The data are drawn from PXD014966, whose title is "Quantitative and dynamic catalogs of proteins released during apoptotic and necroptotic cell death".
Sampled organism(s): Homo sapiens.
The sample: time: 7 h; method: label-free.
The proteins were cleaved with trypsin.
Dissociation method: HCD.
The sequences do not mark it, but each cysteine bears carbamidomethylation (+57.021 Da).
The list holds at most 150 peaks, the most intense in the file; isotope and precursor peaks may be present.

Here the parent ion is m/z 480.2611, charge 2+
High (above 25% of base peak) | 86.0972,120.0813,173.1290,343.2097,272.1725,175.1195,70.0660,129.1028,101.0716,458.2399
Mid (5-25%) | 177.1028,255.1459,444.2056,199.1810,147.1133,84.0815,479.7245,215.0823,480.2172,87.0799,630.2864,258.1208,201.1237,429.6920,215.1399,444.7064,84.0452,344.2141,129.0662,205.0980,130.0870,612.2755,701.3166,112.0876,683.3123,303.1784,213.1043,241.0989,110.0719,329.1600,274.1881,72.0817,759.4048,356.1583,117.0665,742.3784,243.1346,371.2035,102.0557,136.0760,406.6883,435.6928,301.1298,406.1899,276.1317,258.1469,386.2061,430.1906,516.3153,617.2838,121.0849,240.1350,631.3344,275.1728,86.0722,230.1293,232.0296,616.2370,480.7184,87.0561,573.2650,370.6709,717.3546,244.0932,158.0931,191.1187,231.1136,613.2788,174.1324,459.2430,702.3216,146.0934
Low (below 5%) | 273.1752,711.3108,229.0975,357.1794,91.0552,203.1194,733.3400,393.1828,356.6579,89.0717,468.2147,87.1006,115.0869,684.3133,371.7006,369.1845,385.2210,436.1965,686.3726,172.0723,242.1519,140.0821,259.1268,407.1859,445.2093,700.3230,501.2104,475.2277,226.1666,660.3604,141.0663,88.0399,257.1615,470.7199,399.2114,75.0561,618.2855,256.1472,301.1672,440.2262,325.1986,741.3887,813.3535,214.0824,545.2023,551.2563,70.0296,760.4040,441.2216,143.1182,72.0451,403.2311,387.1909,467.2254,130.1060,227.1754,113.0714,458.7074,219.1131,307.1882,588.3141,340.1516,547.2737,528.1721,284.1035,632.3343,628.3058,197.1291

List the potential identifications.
{"SLQDLQQK": "almost certain, 98%"}

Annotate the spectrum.
Imm-Q-NH3: 84.0452
Imm-K-NH3: 84.0815
Imm-L/I: 86.0972
Imm-L/I M+1: 87.1006
Imm-D: 88.0399
Imm-Q: 101.0716
y1-H2O+: 129.1028
y1-NH3+: 130.0870
y1-H2O+ M+1: 130.1060
y1+: 147.1133
a2+: 173.1290
a2+ M+1: 174.1324
b2+: 201.1237
y2-H2O+: 257.1615
y2-NH3+: 258.1469
y2+: 275.1728
internal LQD: 357.1794
y6-H2O++: 371.2035
y3-H2O+: 385.2210
y3-NH3+: 386.2061
y3+: 403.2311
b4+: 444.2056
b4+ M+1: 445.2093
y4+: 516.3153
y5+: 631.3344
y5+ M+1: 632.3343
y6-H2O+: 741.3887
y6-NH3+: 742.3784
y6+: 759.4048
y6+ M+1: 760.4040

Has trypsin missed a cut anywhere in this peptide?
It has none.

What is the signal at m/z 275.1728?
That peak, m/z 275.1728, is y2+: the last 2 residues (QK), charge 1+.

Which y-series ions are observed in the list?
y1, y2, y3, y4, y5 and y6.

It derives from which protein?
Ankyrin repeat domain-containing protein 27 (ANKRD27, Q96NW4), residues 245 to 252.